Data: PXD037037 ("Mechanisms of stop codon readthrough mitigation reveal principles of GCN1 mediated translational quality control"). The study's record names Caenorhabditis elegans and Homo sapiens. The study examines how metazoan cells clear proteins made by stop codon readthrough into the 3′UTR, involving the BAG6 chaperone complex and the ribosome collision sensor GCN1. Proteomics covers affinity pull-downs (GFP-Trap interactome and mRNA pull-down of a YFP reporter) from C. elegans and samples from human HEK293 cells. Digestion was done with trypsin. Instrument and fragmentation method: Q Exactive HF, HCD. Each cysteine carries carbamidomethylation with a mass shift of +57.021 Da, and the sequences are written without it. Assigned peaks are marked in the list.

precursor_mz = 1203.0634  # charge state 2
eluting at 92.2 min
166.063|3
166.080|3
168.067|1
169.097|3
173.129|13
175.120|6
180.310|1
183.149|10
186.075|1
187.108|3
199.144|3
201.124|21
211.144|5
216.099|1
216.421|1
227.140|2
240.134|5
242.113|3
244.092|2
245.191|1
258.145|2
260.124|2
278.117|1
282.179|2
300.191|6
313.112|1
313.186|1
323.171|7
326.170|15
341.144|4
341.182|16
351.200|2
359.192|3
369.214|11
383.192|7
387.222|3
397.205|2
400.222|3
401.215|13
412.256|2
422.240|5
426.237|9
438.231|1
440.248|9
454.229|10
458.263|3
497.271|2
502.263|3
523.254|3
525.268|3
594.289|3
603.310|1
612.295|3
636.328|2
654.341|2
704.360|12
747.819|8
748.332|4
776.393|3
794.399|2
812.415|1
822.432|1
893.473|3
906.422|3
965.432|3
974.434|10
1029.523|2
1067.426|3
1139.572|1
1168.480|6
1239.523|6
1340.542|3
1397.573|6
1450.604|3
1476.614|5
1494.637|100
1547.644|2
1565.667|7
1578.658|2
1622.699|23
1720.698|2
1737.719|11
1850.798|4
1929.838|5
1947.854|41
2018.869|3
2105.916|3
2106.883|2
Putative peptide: not identified
Observed mass: 2404.112 Da